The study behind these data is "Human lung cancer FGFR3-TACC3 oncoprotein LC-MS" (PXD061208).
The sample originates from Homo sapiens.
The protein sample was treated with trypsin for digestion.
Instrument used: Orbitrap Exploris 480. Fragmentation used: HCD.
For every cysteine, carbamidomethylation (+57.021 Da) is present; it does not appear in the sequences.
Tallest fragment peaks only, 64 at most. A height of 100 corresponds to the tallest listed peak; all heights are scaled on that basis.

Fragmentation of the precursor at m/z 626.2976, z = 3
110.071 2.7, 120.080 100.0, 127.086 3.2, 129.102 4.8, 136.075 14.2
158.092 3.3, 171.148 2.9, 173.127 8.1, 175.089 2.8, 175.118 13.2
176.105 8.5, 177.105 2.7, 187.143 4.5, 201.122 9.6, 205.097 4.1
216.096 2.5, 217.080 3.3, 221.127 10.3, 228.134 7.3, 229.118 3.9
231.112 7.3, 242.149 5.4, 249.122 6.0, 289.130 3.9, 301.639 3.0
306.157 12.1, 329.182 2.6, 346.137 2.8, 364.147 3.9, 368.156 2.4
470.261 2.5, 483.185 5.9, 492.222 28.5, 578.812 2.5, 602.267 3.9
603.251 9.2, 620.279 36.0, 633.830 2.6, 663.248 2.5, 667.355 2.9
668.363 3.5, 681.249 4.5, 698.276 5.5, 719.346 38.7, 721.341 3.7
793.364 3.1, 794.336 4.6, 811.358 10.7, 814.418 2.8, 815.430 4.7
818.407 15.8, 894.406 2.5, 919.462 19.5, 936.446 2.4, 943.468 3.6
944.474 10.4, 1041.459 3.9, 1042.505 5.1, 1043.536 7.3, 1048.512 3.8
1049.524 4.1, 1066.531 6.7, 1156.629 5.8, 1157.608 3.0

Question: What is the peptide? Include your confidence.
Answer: {"FGYDTNLFTVVQGEMR": 0.99}

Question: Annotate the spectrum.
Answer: {"imm F": 120.080, "y6": 719.346, "y5": 620.279, "y4": 492.222, "y8": 919.462, "imm Y": 136.075, "y1": 175.118, "y2": 306.157, "b7": 811.358, "internal FT-CO": 221.127, "internal TV": 201.122, "y5-NH3": 603.251, "internal TV-CO": 173.127, "internal NL": 228.134, "internal FT-H2O": 231.112, "y9": 1066.531, "internal FT": 249.122, "b4": 483.185, "b6": 698.276, "b7-NH3": 794.336, "b6-NH3": 681.249, "b2": 205.097, "y9-H2O+i": 1049.524, "y2-NH3": 289.130, "y5-H2O": 602.267, "b9-H2O": 1041.459, "y9-H2O": 1048.512, "internal DT": 217.080, "y1-NH3": 158.092, "y5-H2O²⁺": 301.639, "internal TNL": 329.182, "internal TN": 216.096, "b3": 368.156}

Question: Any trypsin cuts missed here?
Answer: Count: 0.

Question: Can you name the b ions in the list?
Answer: b2, b3, b4, b6 and b7.

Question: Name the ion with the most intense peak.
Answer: That peak, m/z 120.080, is imm F: the immonium ion of phenylalanine.